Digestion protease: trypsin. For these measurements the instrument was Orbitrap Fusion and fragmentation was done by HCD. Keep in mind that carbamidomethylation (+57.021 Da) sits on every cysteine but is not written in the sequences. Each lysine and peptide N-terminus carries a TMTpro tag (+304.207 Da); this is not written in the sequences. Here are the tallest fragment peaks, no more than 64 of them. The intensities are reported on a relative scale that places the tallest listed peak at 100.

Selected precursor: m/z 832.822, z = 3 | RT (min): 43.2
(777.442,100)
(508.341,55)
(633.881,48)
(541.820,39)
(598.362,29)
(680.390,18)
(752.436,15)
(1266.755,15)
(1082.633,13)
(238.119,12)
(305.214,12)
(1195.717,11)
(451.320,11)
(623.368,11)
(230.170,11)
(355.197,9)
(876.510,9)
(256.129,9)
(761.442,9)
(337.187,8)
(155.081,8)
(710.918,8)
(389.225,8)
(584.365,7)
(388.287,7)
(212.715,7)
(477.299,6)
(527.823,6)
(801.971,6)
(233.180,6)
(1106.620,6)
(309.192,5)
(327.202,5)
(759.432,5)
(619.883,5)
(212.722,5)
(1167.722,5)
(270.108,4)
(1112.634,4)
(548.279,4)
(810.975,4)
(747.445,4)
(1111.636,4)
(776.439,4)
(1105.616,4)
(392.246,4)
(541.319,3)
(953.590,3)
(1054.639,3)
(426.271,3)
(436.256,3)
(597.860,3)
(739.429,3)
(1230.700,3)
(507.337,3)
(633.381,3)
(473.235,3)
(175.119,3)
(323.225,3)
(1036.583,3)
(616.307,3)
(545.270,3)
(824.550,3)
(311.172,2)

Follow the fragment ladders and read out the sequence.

The precursor at m/z 832.822 with charge 3+ has a neutral mass of 2495.444 Da.

Here is the y series, read from the C-terminus and starting from water plus a proton (19.018):
y1 451.320: +432.302 = K(+304.21)
y2 508.341: +57.021 = G
y3 623.368: +115.027 = D
y4 680.390: +57.022 = G
y5 777.442: +97.052 = P
y6 876.510: +99.068 = V
y ion 1230.700: +354.190 = an unassigned stretch
What is left from the last y ion to MH+: 1265.75 = an unassigned stretch

b ions: N-terminus first, starting mass one proton (1.007):
b1 392.246: +391.239 = S with the terminal +304.21
b2 824.550: +432.304 = K(+304.21)
b3 953.590: +129.040 = E
b4 1082.633: +129.043 = E
b5 1195.717: +113.084 = L/I
b6 1266.755: +71.038 = A

So far the sequence reads SKEELA{354.190}VPGDGK, with masses in place of the unread parts. Any L could be I.

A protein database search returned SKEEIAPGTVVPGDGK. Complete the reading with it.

Gap 354.190 -> PGTV (354.190)
The peptide's calculated mass is 2495.442 Da.

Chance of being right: 0.99
What each peak is:
mz,ion
155.081,internal PG
238.119,internal PGT-H2O
256.129,internal PGT
270.108,internal PGD
305.214,intact tag
355.197,internal PGTV
389.225,y5²⁺
392.246,b1
451.320,y1
477.299,b3²⁺
508.341,y2
541.820,b4²⁺
598.362,b5²⁺
623.368,y3
633.881,b6²⁺
680.390,y4
710.918,b8²⁺
752.436,b9-H2O²⁺
759.432,y5-H2O
761.442,b9²⁺
777.442,y5
801.971,b10-H2O²⁺
810.975,b10²⁺
824.550,b2
876.510,y6
953.590,b3
1054.639,a4
1082.633,b4
1167.722,a5
1195.717,b5
1230.700,y10
1266.755,b6